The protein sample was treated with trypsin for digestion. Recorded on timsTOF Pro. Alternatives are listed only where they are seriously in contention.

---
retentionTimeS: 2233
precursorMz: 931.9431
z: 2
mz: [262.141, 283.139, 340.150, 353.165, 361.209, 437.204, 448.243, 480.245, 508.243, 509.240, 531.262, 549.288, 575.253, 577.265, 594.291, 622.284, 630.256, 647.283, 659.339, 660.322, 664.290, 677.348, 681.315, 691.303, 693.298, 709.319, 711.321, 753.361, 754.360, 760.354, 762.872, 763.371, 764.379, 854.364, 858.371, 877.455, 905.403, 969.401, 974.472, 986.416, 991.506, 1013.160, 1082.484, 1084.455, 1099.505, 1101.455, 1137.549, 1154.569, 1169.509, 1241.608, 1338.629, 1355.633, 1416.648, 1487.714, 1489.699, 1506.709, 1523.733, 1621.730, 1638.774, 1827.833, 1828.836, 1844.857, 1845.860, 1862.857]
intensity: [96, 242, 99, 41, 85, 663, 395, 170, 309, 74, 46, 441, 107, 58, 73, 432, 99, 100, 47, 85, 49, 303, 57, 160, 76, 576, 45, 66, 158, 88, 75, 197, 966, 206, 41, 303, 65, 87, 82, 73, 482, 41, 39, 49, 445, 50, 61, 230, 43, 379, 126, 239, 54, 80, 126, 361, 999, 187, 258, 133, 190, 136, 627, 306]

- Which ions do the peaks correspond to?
  * 262.141 = y2 +DK
* 361.209 = y3 +V
* 448.243 = y4 +S
* 549.288 = y5 +T
* 677.348 = y6 +Q
* 764.379 = y7 +S
* 877.455 = y8 +L
* 991.506 = y9 +N
* 1154.569 = y10 +Y
* 1241.608 = y11 +S
* 1355.633 = y12 +N
* 1523.733 = y14 +PA
* 1638.774 = y15 +D
* 340.150 = b3 +[Gln->pyro-Glu]-QLD
* 437.204 = b4 +P
* 508.243 = b5 +A
* 622.284 = b6 +N
* 709.319 = b7 +S
* 986.416 = b9 +YN
* 1099.505 = b10 +L
* 659.339 = y6-H2O
* 660.322 = y6-NH3
* 974.472 = y9-NH3
* 1137.549 = y10-NH3
* 1338.629 = y12-NH3
* 1506.709 = y14-NH3
* 753.361 = y14-H2O^2+
* 1621.730 = y15-NH3
* 691.303 = b7-H2O
* 854.364 = b8-H2O
* 969.401 = b9-NH3
* 1082.484 = b10-NH3
* 1169.509 = b11-NH3
* 480.245 = a5
* 594.291 = a6
* 283.139 = int. PAN
* 647.283 = int. PANSYN

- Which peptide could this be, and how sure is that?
  [Gln->pyro-Glu]-QLDPANSYNLSQTSVDK
Reliability: near certain, 99%

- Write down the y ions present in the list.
  y2, y3, y4, y5, y6, y7, y8, y9, y10, y11, y12, y14 and y15.